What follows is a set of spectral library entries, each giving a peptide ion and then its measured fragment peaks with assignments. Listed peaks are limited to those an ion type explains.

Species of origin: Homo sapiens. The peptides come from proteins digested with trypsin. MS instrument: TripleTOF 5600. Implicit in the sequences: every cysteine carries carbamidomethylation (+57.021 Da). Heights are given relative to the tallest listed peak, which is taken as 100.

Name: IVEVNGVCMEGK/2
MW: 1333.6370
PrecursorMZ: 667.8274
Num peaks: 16
86.094 58 immonium L/I
213.162 68 b(2)
229.117 20 internal VE
333.178 20 y(3)
342.203 72 b(3)
421.120 12 internal CME
464.220 28 y(4)
658.828 20 prec-H2O++
780.322 36 y(7)
877.369 29 y(8)-NH3
894.382 48 y(8)
976.431 13 y(9)-NH3
993.454 88 y(9)
1104.494 46 y(10)-H2O
1122.484 100 y(10)
1221.584 16 y(11)
P(correct): 99%

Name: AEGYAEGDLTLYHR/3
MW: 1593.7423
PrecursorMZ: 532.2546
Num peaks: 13
136.077 33 immonium Y
173.090 46 a(2)
201.089 30 b(2)
312.179 28 y(2)
475.239 40 y(3)
552.273 20 y(9)++
587.793 41 y(10)++
688.838 15 y(12)-H2O++
689.387 35 y(5)
697.839 100 y(12)++
802.456 35 y(6)
917.489 25 y(7)
974.501 80 y(8)
P(correct): 99%

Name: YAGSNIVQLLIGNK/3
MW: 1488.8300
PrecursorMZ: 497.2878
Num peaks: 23
101.073 16 immonium Q
129.101 15 y(1)-H2O
136.077 24 immonium Y
207.115 19 a(2)
235.104 19 b(2)
261.160 18 y(2)
318.179 70 y(3)
341.217 23 internal IVQ
355.233 22 internal QLL
414.228 12 y(4)-NH3
431.263 63 y(4)
475.202 21 b(5)-H2O
476.183 12 b(5)-NH3
493.208 39 b(5)
544.354 87 y(5)
589.256 33 b(6)-NH3
657.422 59 y(6)
705.360 16 b(7)
768.467 69 y(7)-NH3
785.488 100 y(7)
816.394 12 b(8)-NH3
833.407 24 b(8)
884.553 23 y(8)
P(correct): 99%